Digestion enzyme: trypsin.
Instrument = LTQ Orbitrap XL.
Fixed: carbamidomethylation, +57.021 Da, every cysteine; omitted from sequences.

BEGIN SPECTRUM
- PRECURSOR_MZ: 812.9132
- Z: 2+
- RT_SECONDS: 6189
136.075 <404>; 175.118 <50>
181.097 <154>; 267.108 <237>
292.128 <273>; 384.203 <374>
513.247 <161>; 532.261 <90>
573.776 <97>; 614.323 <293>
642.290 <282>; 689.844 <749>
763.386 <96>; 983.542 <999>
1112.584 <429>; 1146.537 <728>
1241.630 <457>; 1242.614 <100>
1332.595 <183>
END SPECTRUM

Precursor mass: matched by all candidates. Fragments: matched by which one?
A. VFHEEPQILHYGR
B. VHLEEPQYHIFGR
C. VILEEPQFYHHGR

Selected: A, VFHEEPQILHYGR. Matched b and y ions per candidate: 10 for A, 2 for B and 2 for C.

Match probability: 0.99
Peak labels:
175.12,y1+ +R
532.26,y4+ +HYG
983.54,y8+
1112.58,y9+ +E
1241.63,y10+ +E
689.84,y11++ +H
763.39,y12++ +F
384.20,b3+ +VFH
513.25,b4+ +E
642.29,b5+ +E
267.11,int(HE)
136.08,Y immonium